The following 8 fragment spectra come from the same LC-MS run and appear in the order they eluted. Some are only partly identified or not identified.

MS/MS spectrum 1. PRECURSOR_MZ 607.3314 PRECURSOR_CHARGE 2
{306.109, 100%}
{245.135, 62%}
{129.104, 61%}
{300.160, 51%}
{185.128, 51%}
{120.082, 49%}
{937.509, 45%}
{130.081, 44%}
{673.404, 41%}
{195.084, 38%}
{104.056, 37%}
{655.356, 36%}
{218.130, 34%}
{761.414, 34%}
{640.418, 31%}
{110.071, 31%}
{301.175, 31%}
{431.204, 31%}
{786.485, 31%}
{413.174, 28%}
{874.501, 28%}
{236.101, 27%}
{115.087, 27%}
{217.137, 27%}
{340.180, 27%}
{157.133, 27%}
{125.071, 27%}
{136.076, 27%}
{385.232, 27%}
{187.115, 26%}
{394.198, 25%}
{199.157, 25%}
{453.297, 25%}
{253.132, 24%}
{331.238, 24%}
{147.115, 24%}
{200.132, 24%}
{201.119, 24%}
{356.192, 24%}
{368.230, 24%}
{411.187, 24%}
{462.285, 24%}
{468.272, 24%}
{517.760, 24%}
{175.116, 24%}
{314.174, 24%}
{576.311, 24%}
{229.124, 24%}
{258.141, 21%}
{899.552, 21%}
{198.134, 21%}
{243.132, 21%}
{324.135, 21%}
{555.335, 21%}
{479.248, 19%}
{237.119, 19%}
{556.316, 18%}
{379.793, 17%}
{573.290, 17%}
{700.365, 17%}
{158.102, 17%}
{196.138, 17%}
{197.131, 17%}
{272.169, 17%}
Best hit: NPQLADLMLAK [strong]
Precursor error: -4.4 ppm
Matched intensity: 6%
Bonds covered: 4 of 10
Residues the ladder does not order: N1-Q3, A5-M8, L9-A10
Annotated peaks:
{306.109, 100%} (?)
{245.135, 62%} (?)
{129.104, 61%} (?)
{300.160, 51%} (?)
{185.128, 51%} (?)
{120.082, 49%} (?)
{937.509, 45%} (?)
{130.081, 44%} (?)
{673.404, 41%} (?)
{195.084, 38%} (?)
{104.056, 37%} (?)
{655.356, 36%} (?)
{218.130, 34%} (?)
{761.414, 34%} (y7)
{640.418, 31%} (?)
{110.071, 31%} (?)
{301.175, 31%} (?)
{431.204, 31%} (?)
{786.485, 31%} (?)
{413.174, 28%} (?)
{874.501, 28%} (y8)
{236.101, 27%} (?)
{115.087, 27%} (?)
{217.137, 27%} (?)
{340.180, 27%} (?)
{157.133, 27%} (?)
{125.071, 27%} (?)
{136.076, 27%} (?)
{385.232, 27%} (?)
{187.115, 26%} (?)
{394.198, 25%} (?)
{199.157, 25%} (?)
{453.297, 25%} (?)
{253.132, 24%} (?)
{331.238, 24%} (y3)
{147.115, 24%} (y1)
{200.132, 24%} (?)
{201.119, 24%} (?)
{356.192, 24%} (?)
{368.230, 24%} (?)
{411.187, 24%} (?)
{462.285, 24%} (?)
{468.272, 24%} (?)
{517.760, 24%} (?)
{175.116, 24%} (?)
{314.174, 24%} (?)
{576.311, 24%} (?)
{229.124, 24%} (?)
{258.141, 21%} (?)
{899.552, 21%} (?)
{198.134, 21%} (?)
{243.132, 21%} (?)
{324.135, 21%} (?)
{555.335, 21%} (?)
{479.248, 19%} (?)
{237.119, 19%} (?)
{556.316, 18%} (?)
{379.793, 17%} (?)
{573.290, 17%} (?)
{700.365, 17%} (?)
{158.102, 17%} (?)
{196.138, 17%} (?)
{197.131, 17%} (?)
{272.169, 17%} (?)

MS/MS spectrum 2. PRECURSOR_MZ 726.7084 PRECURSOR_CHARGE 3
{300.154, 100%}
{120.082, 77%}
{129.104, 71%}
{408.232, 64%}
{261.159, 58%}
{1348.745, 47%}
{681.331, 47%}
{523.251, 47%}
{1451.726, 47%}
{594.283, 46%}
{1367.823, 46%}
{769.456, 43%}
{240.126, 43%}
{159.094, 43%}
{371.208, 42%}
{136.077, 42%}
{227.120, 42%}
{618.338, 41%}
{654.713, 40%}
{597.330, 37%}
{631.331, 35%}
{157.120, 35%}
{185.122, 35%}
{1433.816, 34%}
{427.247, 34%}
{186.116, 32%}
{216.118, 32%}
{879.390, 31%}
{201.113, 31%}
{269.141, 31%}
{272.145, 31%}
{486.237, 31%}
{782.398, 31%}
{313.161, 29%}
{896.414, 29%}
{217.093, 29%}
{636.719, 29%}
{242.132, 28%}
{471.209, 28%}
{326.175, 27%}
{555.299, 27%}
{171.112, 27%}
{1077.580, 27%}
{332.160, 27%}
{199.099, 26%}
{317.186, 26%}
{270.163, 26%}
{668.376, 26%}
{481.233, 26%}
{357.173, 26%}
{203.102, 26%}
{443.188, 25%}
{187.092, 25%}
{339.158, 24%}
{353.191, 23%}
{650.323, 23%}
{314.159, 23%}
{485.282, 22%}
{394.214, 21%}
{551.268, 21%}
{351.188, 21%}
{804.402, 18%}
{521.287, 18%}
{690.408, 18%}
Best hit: LGELAIGGTAAGTGINTSADFGGK [strong]
Precursor error: +3.2 ppm
Matched intensity: 28%
Bonds covered: 8 of 23
Residues the ladder does not order: L1-G2, L4-I15, N16-T17, G22-K24
Annotated peaks:
{300.154, 100%} (b3)
{120.082, 77%} (imm. F)
{129.104, 71%} (y1-18)
{408.232, 64%} (y4)
{261.159, 58%} (y3)
{1348.745, 47%} (?)
{681.331, 47%} (y7)
{523.251, 47%} (y5)
{1451.726, 47%} (?)
{594.283, 46%} (y6)
{1367.823, 46%} (?)
{769.456, 43%} (?)
{240.126, 43%} (?)
{159.094, 43%} (?)
{371.208, 42%} (?)
{136.077, 42%} (?)
{227.120, 42%} (?)
{618.338, 41%} (?)
{654.713, 40%} (?)
{597.330, 37%} (?)
{631.331, 35%} (?)
{157.120, 35%} (?)
{185.122, 35%} (?)
{1433.816, 34%} (?)
{427.247, 34%} (?)
{186.116, 32%} (?)
{216.118, 32%} (?)
{879.390, 31%} (y9-17)
{201.113, 31%} (?)
{269.141, 31%} (?)
{272.145, 31%} (?)
{486.237, 31%} (?)
{782.398, 31%} (?)
{313.161, 29%} (?)
{896.414, 29%} (y9)
{217.093, 29%} (?)
{636.719, 29%} (?)
{242.132, 28%} (?)
{471.209, 28%} (?)
{326.175, 27%} (?)
{555.299, 27%} (?)
{171.112, 27%} (b2)
{1077.580, 27%} (?)
{332.160, 27%} (y7-18^2)
{199.099, 26%} (?)
{317.186, 26%} (?)
{270.163, 26%} (?)
{668.376, 26%} (?)
{481.233, 26%} (?)
{357.173, 26%} (?)
{203.102, 26%} (?)
{443.188, 25%} (?)
{187.092, 25%} (?)
{339.158, 24%} (?)
{353.191, 23%} (?)
{650.323, 23%} (?)
{314.159, 23%} (?)
{485.282, 22%} (?)
{394.214, 21%} (?)
{551.268, 21%} (?)
{351.188, 21%} (?)
{804.402, 18%} (?)
{521.287, 18%} (?)
{690.408, 18%} (?)

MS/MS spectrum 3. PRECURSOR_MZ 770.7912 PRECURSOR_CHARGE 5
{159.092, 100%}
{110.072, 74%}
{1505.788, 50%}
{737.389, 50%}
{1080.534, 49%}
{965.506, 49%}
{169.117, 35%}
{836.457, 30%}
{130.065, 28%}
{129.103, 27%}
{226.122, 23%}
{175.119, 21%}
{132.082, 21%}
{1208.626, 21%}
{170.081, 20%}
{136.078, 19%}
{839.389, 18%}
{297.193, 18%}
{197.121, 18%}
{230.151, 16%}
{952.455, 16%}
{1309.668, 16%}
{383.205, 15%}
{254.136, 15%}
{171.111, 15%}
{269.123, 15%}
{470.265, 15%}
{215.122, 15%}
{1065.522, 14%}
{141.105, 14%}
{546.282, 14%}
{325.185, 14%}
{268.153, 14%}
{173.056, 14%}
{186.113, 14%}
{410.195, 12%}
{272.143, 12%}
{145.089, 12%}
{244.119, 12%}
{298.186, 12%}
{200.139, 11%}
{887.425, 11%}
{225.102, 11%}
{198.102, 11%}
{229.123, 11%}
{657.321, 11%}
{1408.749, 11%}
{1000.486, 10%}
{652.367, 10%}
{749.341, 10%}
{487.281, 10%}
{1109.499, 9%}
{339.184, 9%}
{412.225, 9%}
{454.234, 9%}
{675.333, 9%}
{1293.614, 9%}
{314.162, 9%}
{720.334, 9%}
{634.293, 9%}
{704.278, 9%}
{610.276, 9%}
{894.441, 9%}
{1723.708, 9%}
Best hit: WTTAGESHGQALIATVEHMPAGVPVTKDEVSYQLAR [strong]
Precursor error: +1.0 ppm
Matched intensity: 44%
Bonds covered: 9 of 35
Residues the ladder does not order: W1-V23, S31-A35
Annotated peaks:
{159.092, 100%} (imm. W)
{110.072, 74%} (imm. H)
{1505.788, 50%} (y13)
{737.389, 50%} (y6)
{1080.534, 49%} (y9)
{965.506, 49%} (y8)
{169.117, 35%} (?)
{836.457, 30%} (y7)
{130.065, 28%} (?)
{129.103, 27%} (?)
{226.122, 23%} (?)
{175.119, 21%} (y1)
{132.082, 21%} (?)
{1208.626, 21%} (y10)
{170.081, 20%} (?)
{136.078, 19%} (imm. Y)
{839.389, 18%} (?)
{297.193, 18%} (?)
{197.121, 18%} (?)
{230.151, 16%} (internal-TK)
{952.455, 16%} (?)
{1309.668, 16%} (y11)
{383.205, 15%} (?)
{254.136, 15%} (?)
{171.111, 15%} (?)
{269.123, 15%} (?)
{470.265, 15%} (y4-17)
{215.122, 15%} (?)
{1065.522, 14%} (?)
{141.105, 14%} (?)
{546.282, 14%} (?)
{325.185, 14%} (internal-PAGV)
{268.153, 14%} (?)
{173.056, 14%} (?)
{186.113, 14%} (?)
{410.195, 12%} (?)
{272.143, 12%} (?)
{145.089, 12%} (?)
{244.119, 12%} (?)
{298.186, 12%} (?)
{200.139, 11%} (?)
{887.425, 11%} (?)
{225.102, 11%} (?)
{198.102, 11%} (?)
{229.123, 11%} (?)
{657.321, 11%} (?)
{1408.749, 11%} (y12)
{1000.486, 10%} (?)
{652.367, 10%} (?)
{749.341, 10%} (?)
{487.281, 10%} (?)
{1109.499, 9%} (?)
{339.184, 9%} (?)
{412.225, 9%} (?)
{454.234, 9%} (?)
{675.333, 9%} (?)
{1293.614, 9%} (?)
{314.162, 9%} (?)
{720.334, 9%} (?)
{634.293, 9%} (?)
{704.278, 9%} (?)
{610.276, 9%} (?)
{894.441, 9%} (?)
{1723.708, 9%} (?)

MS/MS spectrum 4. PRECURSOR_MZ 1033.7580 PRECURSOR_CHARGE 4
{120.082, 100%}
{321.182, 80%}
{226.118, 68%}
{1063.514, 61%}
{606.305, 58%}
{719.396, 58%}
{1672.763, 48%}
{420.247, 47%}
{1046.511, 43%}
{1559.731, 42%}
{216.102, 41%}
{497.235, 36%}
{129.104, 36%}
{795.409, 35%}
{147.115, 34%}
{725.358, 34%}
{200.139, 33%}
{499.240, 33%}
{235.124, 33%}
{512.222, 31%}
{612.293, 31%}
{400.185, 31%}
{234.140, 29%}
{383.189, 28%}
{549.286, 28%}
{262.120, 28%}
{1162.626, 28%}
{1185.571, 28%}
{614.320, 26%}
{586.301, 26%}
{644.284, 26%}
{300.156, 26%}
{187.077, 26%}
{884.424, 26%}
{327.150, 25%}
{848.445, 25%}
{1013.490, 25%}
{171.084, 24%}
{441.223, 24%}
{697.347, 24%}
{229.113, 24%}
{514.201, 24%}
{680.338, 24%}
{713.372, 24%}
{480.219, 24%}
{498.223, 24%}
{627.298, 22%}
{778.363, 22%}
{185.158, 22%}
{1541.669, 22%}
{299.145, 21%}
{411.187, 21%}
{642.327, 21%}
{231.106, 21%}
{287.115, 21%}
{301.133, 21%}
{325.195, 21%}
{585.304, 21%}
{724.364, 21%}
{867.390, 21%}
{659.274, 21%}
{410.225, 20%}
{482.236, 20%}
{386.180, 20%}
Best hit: AKTHFQGNETATSGELPQVGDNLAEFNLVNTELGEVSSK [strong]
Precursor error: -0.1 ppm
Matched intensity: 45%
Bonds covered: 16 of 38
Residues the ladder does not order: A1-K2, T3-F5, G7-N8, T10-A11, T12-E15, P17-V29, N30-T31
Annotated peaks:
{120.082, 100%} (imm. F)
{321.182, 80%} (y3)
{226.118, 68%} (?)
{1063.514, 61%} (y10)
{606.305, 58%} (y6)
{719.396, 58%} (y7)
{1672.763, 48%} (b16)
{420.247, 47%} (y4)
{1046.511, 43%} (y10-17)
{1559.731, 42%} (b15)
{216.102, 41%} (?)
{497.235, 36%} (internal-PQVGD)
{129.104, 36%} (?)
{795.409, 35%} (?)
{147.115, 34%} (y1)
{725.358, 34%} (?)
{200.139, 33%} (b2)
{499.240, 33%} (?)
{235.124, 33%} (?)
{512.222, 31%} (?)
{612.293, 31%} (?)
{400.185, 31%} (internal-QVGD)
{234.140, 29%} (?)
{383.189, 28%} (?)
{549.286, 28%} (y5)
{262.120, 28%} (?)
{1162.626, 28%} (?)
{1185.571, 28%} (b11)
{614.320, 26%} (?)
{586.301, 26%} (?)
{644.284, 26%} (?)
{300.156, 26%} (internal-GEL)
{187.077, 26%} (?)
{884.424, 26%} (b8)
{327.150, 25%} (?)
{848.445, 25%} (y8)
{1013.490, 25%} (b9)
{171.084, 24%} (?)
{441.223, 24%} (?)
{697.347, 24%} (?)
{229.113, 24%} (?)
{514.201, 24%} (?)
{680.338, 24%} (?)
{713.372, 24%} (b6)
{480.219, 24%} (?)
{498.223, 24%} (?)
{627.298, 22%} (?)
{778.363, 22%} (?)
{185.158, 22%} (?)
{1541.669, 22%} (b15-18)
{299.145, 21%} (?)
{411.187, 21%} (?)
{642.327, 21%} (?)
{231.106, 21%} (?)
{287.115, 21%} (?)
{301.133, 21%} (?)
{325.195, 21%} (?)
{585.304, 21%} (b5)
{724.364, 21%} (?)
{867.390, 21%} (?)
{659.274, 21%} (?)
{410.225, 20%} (?)
{482.236, 20%} (?)
{386.180, 20%} (internal-THF)

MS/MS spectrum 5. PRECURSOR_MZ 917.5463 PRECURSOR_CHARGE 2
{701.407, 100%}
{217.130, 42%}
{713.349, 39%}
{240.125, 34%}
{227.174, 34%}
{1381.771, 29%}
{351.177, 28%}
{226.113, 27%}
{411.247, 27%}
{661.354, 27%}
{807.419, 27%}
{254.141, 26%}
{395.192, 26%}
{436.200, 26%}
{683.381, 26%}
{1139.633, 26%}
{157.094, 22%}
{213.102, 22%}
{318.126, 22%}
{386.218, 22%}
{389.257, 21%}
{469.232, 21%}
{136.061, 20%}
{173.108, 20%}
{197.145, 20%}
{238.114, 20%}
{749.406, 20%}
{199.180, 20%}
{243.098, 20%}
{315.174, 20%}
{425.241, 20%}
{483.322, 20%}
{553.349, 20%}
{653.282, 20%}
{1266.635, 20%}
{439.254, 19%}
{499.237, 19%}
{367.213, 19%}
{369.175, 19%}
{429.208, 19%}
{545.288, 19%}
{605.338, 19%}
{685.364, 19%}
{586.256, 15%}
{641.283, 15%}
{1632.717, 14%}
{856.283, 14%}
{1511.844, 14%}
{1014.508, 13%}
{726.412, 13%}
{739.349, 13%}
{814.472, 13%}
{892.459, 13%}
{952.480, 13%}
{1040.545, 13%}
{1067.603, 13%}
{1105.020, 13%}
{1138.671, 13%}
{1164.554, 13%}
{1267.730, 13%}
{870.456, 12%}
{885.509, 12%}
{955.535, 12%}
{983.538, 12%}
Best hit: IILLDGAPQVLPPFGKR [strong]
Precursor error: -5.2 ppm
Matched intensity: 14%
Bonds covered: 4 of 16
Residues the ladder does not order: D5-A7, P8-L11, P12-R17
Annotated peaks:
{701.407, 100%} (y6)
{217.130, 42%} (?)
{713.349, 39%} (?)
{240.125, 34%} (?)
{227.174, 34%} (b2)
{1381.771, 29%} (y13)
{351.177, 28%} (?)
{226.113, 27%} (?)
{411.247, 27%} (?)
{661.354, 27%} (?)
{807.419, 27%} (?)
{254.141, 26%} (?)
{395.192, 26%} (?)
{436.200, 26%} (?)
{683.381, 26%} (?)
{1139.633, 26%} (?)
{157.094, 22%} (?)
{213.102, 22%} (?)
{318.126, 22%} (?)
{386.218, 22%} (?)
{389.257, 21%} (?)
{469.232, 21%} (?)
{136.061, 20%} (?)
{173.108, 20%} (?)
{197.145, 20%} (?)
{238.114, 20%} (?)
{749.406, 20%} (?)
{199.180, 20%} (a2)
{243.098, 20%} (?)
{315.174, 20%} (?)
{425.241, 20%} (?)
{483.322, 20%} (?)
{553.349, 20%} (?)
{653.282, 20%} (?)
{1266.635, 20%} (?)
{439.254, 19%} (?)
{499.237, 19%} (?)
{367.213, 19%} (?)
{369.175, 19%} (?)
{429.208, 19%} (?)
{545.288, 19%} (?)
{605.338, 19%} (?)
{685.364, 19%} (?)
{586.256, 15%} (?)
{641.283, 15%} (?)
{1632.717, 14%} (?)
{856.283, 14%} (?)
{1511.844, 14%} (?)
{1014.508, 13%} (?)
{726.412, 13%} (?)
{739.349, 13%} (?)
{814.472, 13%} (?)
{892.459, 13%} (?)
{952.480, 13%} (?)
{1040.545, 13%} (?)
{1067.603, 13%} (?)
{1105.020, 13%} (?)
{1138.671, 13%} (y10)
{1164.554, 13%} (?)
{1267.730, 13%} (?)
{870.456, 12%} (?)
{885.509, 12%} (?)
{955.535, 12%} (?)
{983.538, 12%} (?)

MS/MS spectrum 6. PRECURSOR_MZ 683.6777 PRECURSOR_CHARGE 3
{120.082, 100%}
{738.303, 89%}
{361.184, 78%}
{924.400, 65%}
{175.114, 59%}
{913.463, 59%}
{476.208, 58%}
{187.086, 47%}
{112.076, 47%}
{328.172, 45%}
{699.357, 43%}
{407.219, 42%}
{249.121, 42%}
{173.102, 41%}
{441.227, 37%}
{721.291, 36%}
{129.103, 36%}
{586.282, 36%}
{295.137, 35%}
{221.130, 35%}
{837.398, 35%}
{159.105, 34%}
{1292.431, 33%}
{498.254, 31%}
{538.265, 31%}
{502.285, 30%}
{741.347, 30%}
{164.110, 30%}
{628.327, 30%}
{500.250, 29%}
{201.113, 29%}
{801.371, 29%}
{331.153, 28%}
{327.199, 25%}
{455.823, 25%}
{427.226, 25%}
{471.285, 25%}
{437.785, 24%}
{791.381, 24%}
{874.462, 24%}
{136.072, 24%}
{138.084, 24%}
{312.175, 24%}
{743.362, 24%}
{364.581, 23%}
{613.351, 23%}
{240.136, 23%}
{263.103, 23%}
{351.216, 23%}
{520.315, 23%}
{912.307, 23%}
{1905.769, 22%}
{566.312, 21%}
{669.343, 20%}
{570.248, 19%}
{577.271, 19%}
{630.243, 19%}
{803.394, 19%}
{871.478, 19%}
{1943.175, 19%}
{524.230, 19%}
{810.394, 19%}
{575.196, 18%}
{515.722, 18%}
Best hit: GLKDGDIVDIVSVFDDGER [strong]
Precursor error: +2.5 ppm
Matched intensity: 27%
Bonds covered: 7 of 18
Residues the ladder does not order: G1-D6, V8-D9, I10-V11, S12-V13, F14-D15, G17-R19
Annotated peaks:
{120.082, 100%} (imm. F)
{738.303, 89%} (y6)
{361.184, 78%} (y3)
{924.400, 65%} (y8)
{175.114, 59%} (?)
{913.463, 59%} (b9)
{476.208, 58%} (y4)
{187.086, 47%} (?)
{112.076, 47%} (?)
{328.172, 45%} (?)
{699.357, 43%} (b7)
{407.219, 42%} (?)
{249.121, 42%} (?)
{173.102, 41%} (?)
{441.227, 37%} (?)
{721.291, 36%} (y6-17)
{129.103, 36%} (?)
{586.282, 36%} (b6)
{295.137, 35%} (?)
{221.130, 35%} (?)
{837.398, 35%} (?)
{159.105, 34%} (?)
{1292.431, 33%} (?)
{498.254, 31%} (?)
{538.265, 31%} (?)
{502.285, 30%} (?)
{741.347, 30%} (?)
{164.110, 30%} (?)
{628.327, 30%} (?)
{500.250, 29%} (?)
{201.113, 29%} (?)
{801.371, 29%} (?)
{331.153, 28%} (?)
{327.199, 25%} (?)
{455.823, 25%} (?)
{427.226, 25%} (?)
{471.285, 25%} (?)
{437.785, 24%} (?)
{791.381, 24%} (?)
{874.462, 24%} (?)
{136.072, 24%} (?)
{138.084, 24%} (?)
{312.175, 24%} (?)
{743.362, 24%} (?)
{364.581, 23%} (?)
{613.351, 23%} (?)
{240.136, 23%} (?)
{263.103, 23%} (?)
{351.216, 23%} (?)
{520.315, 23%} (?)
{912.307, 23%} (?)
{1905.769, 22%} (?)
{566.312, 21%} (?)
{669.343, 20%} (?)
{570.248, 19%} (?)
{577.271, 19%} (?)
{630.243, 19%} (?)
{803.394, 19%} (?)
{871.478, 19%} (?)
{1943.175, 19%} (?)
{524.230, 19%} (?)
{810.394, 19%} (?)
{575.196, 18%} (?)
{515.722, 18%} (?)

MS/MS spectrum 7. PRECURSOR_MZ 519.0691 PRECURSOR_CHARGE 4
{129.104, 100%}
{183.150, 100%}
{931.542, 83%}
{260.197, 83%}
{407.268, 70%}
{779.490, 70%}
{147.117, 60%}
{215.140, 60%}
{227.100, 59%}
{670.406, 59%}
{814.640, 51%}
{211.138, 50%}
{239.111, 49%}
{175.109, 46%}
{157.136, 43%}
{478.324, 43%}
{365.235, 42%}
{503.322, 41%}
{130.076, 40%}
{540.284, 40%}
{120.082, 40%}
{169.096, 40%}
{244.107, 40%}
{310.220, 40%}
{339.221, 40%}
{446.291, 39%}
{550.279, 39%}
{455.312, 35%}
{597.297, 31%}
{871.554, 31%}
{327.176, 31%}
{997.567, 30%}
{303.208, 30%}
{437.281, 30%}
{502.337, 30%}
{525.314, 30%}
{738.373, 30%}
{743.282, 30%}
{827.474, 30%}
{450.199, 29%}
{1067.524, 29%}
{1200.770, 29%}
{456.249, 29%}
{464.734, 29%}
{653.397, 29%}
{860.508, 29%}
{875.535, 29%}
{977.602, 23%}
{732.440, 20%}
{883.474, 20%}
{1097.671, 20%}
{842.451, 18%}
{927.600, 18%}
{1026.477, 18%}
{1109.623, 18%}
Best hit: KILESVPPIVVAPEVLELK [weak]
Annotated peaks:
{129.104, 100%} (y1-18)
{183.150, 100%} (?)
{931.542, 83%} (?)
{260.197, 83%} (y2)
{407.268, 70%} (?)
{779.490, 70%} (?)
{147.117, 60%} (?)
{215.140, 60%} (?)
{227.100, 59%} (?)
{670.406, 59%} (b6)
{814.640, 51%} (?)
{211.138, 50%} (?)
{239.111, 49%} (?)
{175.109, 46%} (?)
{157.136, 43%} (?)
{478.324, 43%} (?)
{365.235, 42%} (?)
{503.322, 41%} (?)
{130.076, 40%} (?)
{540.284, 40%} (?)
{120.082, 40%} (?)
{169.096, 40%} (?)
{244.107, 40%} (?)
{310.220, 40%} (?)
{339.221, 40%} (?)
{446.291, 39%} (?)
{550.279, 39%} (?)
{455.312, 35%} (?)
{597.297, 31%} (?)
{871.554, 31%} (?)
{327.176, 31%} (?)
{997.567, 30%} (?)
{303.208, 30%} (?)
{437.281, 30%} (?)
{502.337, 30%} (?)
{525.314, 30%} (?)
{738.373, 30%} (?)
{743.282, 30%} (?)
{827.474, 30%} (y7)
{450.199, 29%} (?)
{1067.524, 29%} (?)
{1200.770, 29%} (?)
{456.249, 29%} (?)
{464.734, 29%} (?)
{653.397, 29%} (b6-17)
{860.508, 29%} (?)
{875.535, 29%} (?)
{977.602, 23%} (b9)
{732.440, 20%} (?)
{883.474, 20%} (?)
{1097.671, 20%} (?)
{842.451, 18%} (?)
{927.600, 18%} (?)
{1026.477, 18%} (?)
{1109.623, 18%} (?)

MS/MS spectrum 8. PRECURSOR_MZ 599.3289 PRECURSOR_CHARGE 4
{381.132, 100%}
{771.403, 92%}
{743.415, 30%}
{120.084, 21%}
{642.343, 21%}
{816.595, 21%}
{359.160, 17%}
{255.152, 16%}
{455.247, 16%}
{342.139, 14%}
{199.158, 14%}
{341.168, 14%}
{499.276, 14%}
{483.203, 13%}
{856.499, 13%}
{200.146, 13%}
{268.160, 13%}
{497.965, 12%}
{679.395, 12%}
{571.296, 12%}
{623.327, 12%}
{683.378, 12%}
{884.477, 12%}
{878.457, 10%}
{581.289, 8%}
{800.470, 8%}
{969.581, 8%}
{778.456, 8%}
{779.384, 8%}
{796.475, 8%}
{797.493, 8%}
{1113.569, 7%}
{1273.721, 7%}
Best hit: RSDLLGELLEGSTQVLIAGTHGK [weak]
Annotated peaks:
{381.132, 100%} (?)
{771.403, 92%} (b7)
{743.415, 30%} (?)
{120.084, 21%} (?)
{642.343, 21%} (?)
{816.595, 21%} (?)
{359.160, 17%} (b3)
{255.152, 16%} (?)
{455.247, 16%} (?)
{342.139, 14%} (b3-17)
{199.158, 14%} (?)
{341.168, 14%} (?)
{499.276, 14%} (?)
{483.203, 13%} (?)
{856.499, 13%} (?)
{200.146, 13%} (?)
{268.160, 13%} (?)
{497.965, 12%} (?)
{679.395, 12%} (y20^3)
{571.296, 12%} (?)
{623.327, 12%} (?)
{683.378, 12%} (y7)
{884.477, 12%} (b8)
{878.457, 10%} (?)
{581.289, 8%} (?)
{800.470, 8%} (?)
{969.581, 8%} (?)
{778.456, 8%} (y8-18)
{779.384, 8%} (?)
{796.475, 8%} (y8)
{797.493, 8%} (?)
{1113.569, 7%} (?)
{1273.721, 7%} (?)

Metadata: This one is from Corynebacterium glutamicum ATCC 13032. The study examines how the soil bacterium Corynebacterium glutamicum adjusts its proteome to iron limitation during growth in glucose minimal medium. Wild-type cells were grown with regular (36 µM) or low (1 µM) iron in biological triplicates, with technical replicates, and harvested in late exponential phase. They were analysed by shotgun nanoLC-MS/MS and SWATH-MS quantification. The sample: strain: ATCC 13032; genotype: wild type; material: cells; medium: glucose minimal medium; time: late exponential phase; treatment: regular iron; dose: 36 µM iron. Protein digestion was performed with trypsin. Note that the instrument was TripleTOF 6600.